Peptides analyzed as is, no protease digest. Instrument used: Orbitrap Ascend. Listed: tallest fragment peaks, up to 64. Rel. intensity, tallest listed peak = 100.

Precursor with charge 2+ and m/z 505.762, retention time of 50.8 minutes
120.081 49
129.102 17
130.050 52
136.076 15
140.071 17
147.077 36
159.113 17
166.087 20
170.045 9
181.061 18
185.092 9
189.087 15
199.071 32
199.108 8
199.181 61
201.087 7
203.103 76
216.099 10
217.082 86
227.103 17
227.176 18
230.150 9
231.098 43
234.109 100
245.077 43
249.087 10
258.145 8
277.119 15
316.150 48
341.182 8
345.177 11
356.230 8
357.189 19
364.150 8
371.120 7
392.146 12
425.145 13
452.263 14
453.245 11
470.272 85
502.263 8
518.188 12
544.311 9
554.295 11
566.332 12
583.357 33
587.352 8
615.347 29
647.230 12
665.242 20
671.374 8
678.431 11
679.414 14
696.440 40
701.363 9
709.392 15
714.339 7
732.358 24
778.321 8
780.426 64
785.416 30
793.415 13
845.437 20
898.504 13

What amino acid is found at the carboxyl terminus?
Phenylalanine [F].

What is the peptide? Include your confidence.
TEASTKNIF
P(correct): 99%
Alternative assignments: none

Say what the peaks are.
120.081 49 imm(F)
129.102 17 unassigned
130.050 52 unassigned
136.076 15 unassigned
140.071 17 unassigned
147.077 36 unassigned
159.113 17 unassigned
166.087 20 y1+
170.045 9 unassigned
181.061 18 unassigned
185.092 9 unassigned
189.087 15 unassigned
199.071 32 unassigned
199.108 8 unassigned
199.181 61 unassigned
201.087 7 unassigned
203.103 76 a2+
216.099 10 unassigned
217.082 86 unassigned
227.103 17 unassigned
227.176 18 unassigned
230.150 9 unassigned
231.098 43 b2+
234.109 100 unassigned
245.077 43 unassigned
249.087 10 unassigned
258.145 8 unassigned
277.119 15 unassigned
316.150 48 unassigned
341.182 8 unassigned
345.177 11 unassigned
356.230 8 internal-KNI
357.189 19 unassigned
364.150 8 unassigned
371.120 7 unassigned
392.146 12 unassigned
425.145 13 unassigned
452.263 14 unassigned
453.245 11 unassigned
470.272 85 unassigned
502.263 8 unassigned
518.188 12 unassigned
544.311 9 unassigned
554.295 11 unassigned
566.332 12 unassigned
583.357 33 unassigned
587.352 8 unassigned
615.347 29 unassigned
647.230 12 unassigned
665.242 20 unassigned
671.374 8 unassigned
678.431 11 unassigned
679.414 14 unassigned
696.440 40 unassigned
701.363 9 unassigned
709.392 15 y6+
714.339 7 b7-H2O+
732.358 24 b7+
778.321 8 unassigned
780.426 64 y7+
785.416 30 unassigned
793.415 13 unassigned
845.437 20 b8+
898.504 13 unassigned

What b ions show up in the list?
b2, b7 and b8.

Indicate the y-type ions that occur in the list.
y1, y6 and y7.

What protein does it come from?
CDK5 regulatory subunit-associated protein 3 (CDK5RAP3, Q96JB5), residues 78 to 86.